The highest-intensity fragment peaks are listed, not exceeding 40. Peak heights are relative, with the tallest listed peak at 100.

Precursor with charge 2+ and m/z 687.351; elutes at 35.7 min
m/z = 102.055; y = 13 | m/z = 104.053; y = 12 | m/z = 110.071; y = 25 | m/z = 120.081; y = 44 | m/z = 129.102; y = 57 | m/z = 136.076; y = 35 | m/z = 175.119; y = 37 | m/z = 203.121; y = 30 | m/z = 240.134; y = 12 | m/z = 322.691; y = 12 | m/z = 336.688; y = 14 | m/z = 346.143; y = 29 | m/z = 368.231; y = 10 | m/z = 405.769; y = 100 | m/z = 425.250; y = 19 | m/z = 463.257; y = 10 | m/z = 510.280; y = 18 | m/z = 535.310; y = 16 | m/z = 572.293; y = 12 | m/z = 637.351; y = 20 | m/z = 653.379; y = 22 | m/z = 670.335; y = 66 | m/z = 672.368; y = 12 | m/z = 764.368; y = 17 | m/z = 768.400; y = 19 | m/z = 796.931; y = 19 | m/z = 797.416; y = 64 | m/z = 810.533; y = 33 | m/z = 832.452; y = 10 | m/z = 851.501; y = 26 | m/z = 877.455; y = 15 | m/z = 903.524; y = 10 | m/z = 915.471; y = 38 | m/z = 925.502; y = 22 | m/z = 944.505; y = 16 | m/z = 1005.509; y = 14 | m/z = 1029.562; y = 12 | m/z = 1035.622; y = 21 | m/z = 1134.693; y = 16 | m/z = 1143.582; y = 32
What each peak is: 175.119 is y(1) +R; 653.379 is y(5); 768.400 is y(6) +D; 915.471 is y(7) +F; 1143.582 is y(9) +DI; 572.293 is y(9)++; 346.143 is b(3) +MVD; 203.121 is a(2); 102.055 is E immonium; 104.053 is M immonium; 110.071 is H immonium; 120.081 is F immonium
Proposed peptides:
- MVDIFDHVLER: 0.99
Modifications: none | Chemical formula: C61H96N16O18S | Theoretical neutral mass: 1372.6809 Da | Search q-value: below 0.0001 | From protein: Redoxin domain protein (Amuc_0260, B2UMF4) | Residues: 623-633 | Protein's organism: Akkermansia muciniphila | Precursor neutral mass: 1372.687 Da | Stretches of unproven order: M1-V2, H7-E10
Likely also present: RPELLLELAVKGMVPHTR (3+), giving 510.280 is y(4); 851.501 is b(7); 925.502 is y(8); 1035.622 is b(9); 1134.693 is b(10)

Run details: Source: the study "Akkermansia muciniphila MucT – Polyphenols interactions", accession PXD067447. The sample analysed here came from Akkermansia muciniphila ATCC BAA-835. Conditions of this sample: strain: MucT (ATCC BAA-835); material: cells; medium: basal medium; treatment: vehicle control; time: 12 h. enzyme=trypsin. Setup: Orbitrap Exploris 480, HCD.